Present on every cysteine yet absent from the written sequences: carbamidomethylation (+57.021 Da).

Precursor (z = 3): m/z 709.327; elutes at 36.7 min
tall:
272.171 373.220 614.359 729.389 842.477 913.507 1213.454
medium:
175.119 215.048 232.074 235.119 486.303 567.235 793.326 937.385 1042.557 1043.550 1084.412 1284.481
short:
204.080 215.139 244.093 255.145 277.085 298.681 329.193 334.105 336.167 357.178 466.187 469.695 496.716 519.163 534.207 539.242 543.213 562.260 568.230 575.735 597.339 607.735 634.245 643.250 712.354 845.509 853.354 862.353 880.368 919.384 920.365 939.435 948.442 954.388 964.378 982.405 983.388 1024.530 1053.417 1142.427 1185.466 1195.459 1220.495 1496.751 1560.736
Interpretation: ACPHTPESGM(+15.99)EALDQITPR - 99%
Modifications: oxidation on M10
Explained intensity: 85%
Bonds covered: 15 of 18
Source protein: AA1-like domain-containing protein (SMACR_04579, A0A8S9A4B2)
Cleavage: one end was not made by the enzyme
Peak labels: 175.119 y1; 204.080 a2; 215.139 int(IT); 232.074 b2; 235.119 int(PH); 244.093 int(DQ); 255.145 y2-NH3; 272.171 y2; 277.085 int(M(+15.99)E); 298.681 y5-H2O++; 334.105 int(GM(+15.99)E); 336.167 int(PHT); 357.178 int(LDQ); 373.220 y3; 466.187 b4; 486.303 y4; 539.242 a5; 562.260 int(PHTPE); 567.235 b5; 597.339 y5-NH3; 614.359 y5; 712.354 y6-NH3; 729.389 y6; 793.326 b7; 842.477 y7; 862.353 b8-H2O; 880.368 b8; 913.507 y8; 919.384 b9-H2O; 937.385 b9; 939.435 y17-NH3++; 1024.530 y9-H2O; 1042.557 y9; 1084.412 b10; 1185.466 a11; 1195.459 b11-H2O; 1213.454 b11; 1220.495 b12-CH4SO; 1284.481 b12

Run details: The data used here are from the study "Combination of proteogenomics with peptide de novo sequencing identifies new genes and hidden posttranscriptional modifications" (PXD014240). Source species: Sordaria macrospora. Experimental condition: strain: R19027 (wild type); genotype: wild type; genome: PRJNA391581; material: mycelium; time: 7 days; medium: BMM liquid medium; method: trypsin digestion, pH 8. Protein digestion was performed with trypsin.